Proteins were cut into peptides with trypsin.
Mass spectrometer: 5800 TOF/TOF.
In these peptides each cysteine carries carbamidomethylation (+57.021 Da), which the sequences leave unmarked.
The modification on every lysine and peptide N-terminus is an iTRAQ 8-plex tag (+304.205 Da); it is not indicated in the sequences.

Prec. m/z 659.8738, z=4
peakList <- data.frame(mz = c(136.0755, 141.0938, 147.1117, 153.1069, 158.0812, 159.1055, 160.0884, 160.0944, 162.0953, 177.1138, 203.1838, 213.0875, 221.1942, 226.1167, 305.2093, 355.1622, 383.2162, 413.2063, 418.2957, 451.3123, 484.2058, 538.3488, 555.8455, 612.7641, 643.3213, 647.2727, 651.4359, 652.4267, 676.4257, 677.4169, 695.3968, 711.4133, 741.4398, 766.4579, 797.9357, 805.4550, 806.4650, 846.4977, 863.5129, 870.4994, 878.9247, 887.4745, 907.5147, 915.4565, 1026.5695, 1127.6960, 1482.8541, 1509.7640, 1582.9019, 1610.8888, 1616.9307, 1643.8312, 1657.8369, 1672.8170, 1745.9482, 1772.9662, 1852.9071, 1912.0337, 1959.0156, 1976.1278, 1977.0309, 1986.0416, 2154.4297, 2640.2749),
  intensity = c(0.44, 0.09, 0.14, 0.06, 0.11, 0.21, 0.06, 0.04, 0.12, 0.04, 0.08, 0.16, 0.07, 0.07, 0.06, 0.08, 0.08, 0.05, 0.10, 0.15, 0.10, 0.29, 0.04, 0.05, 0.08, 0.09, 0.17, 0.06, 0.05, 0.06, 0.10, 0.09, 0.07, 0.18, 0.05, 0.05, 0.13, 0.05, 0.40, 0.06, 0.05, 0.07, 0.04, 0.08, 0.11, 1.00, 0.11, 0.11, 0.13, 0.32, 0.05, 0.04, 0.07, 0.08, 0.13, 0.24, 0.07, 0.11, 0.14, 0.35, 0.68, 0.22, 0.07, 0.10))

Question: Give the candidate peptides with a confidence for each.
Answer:
- LNYKPQEEYPDLSK, 0.99

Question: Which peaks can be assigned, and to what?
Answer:
- immonium Y, 136.0755
- int(PD), 213.0875
- int(PQ), 226.1167
- whole tag, 305.2093
- int(PQE), 355.1622
- b1, 418.2957
- y1, 451.3123
- y2, 538.3488
- b4-NH3^2, 555.8455
- y3, 651.4359
- b3, 695.3968
- b7^2, 741.4398
- y4, 766.4579
- y5-NH3, 846.4977
- y5, 863.5129
- b9^2, 887.4745
- y6, 1026.5695
- b4, 1127.6960
- y10, 1509.7640
- a8, 1582.9019
- b8, 1610.8888
- b11, 1986.0416

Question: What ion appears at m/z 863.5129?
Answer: m/z 863.5129 is labelled y5, which refers to the last 5 residues (PDLSK), charge 1+.

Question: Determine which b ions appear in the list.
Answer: b1, b3, b4, b7, b8, b9 and b11.

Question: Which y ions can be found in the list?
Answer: y1, y2, y3, y4, y5, y6 and y10.